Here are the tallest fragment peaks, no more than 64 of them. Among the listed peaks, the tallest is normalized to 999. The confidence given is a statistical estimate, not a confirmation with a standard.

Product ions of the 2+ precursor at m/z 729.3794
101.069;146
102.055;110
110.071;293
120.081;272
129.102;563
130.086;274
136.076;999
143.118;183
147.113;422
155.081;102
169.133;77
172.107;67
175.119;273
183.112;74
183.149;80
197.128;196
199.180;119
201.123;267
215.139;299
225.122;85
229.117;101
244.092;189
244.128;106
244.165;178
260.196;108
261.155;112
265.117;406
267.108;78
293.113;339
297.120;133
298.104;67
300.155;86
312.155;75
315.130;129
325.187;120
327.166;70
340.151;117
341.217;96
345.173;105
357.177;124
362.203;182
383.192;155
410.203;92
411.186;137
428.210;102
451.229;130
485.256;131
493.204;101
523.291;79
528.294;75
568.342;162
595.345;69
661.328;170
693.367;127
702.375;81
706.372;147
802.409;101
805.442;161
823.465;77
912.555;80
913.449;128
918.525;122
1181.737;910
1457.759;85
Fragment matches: 102.055 -> imm E | 129.102 -> y1-H2O | 130.086 -> y1-NH3 | 136.076 -> imm Y | 147.113 -> y1 | 260.196 -> y2 | 265.117 -> a2 | 293.113 -> b2 | 300.155 -> int. DIA | 595.345 -> y5 | 805.442 -> y7-H2O | 1457.759 -> precursor
Putative peptide: YEVDKDIATYIK
ID confidence: good, 90%
Calculated mass: 1456.7450 Da
Mass error: -0.5 ppm
Explained intensity: 32%
Precursor neutral mass: 1456.744 Da
Looks chimeric with: QADLLIVSGTVTNK, 2+, precursor 729.91. Ions: 261.155 -> y2 | 315.130 -> b3 | 362.203 -> y3 | 706.372 -> y7 | 918.525 -> y9

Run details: Taxon: Schistosoma mansoni. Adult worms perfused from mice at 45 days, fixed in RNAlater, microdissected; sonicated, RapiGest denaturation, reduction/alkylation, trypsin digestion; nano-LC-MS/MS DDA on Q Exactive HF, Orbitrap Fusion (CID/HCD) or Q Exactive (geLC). Conditions of this sample: material: male head; time: adult, 45 days after mouse infection; sex: male. enzyme=trypsin.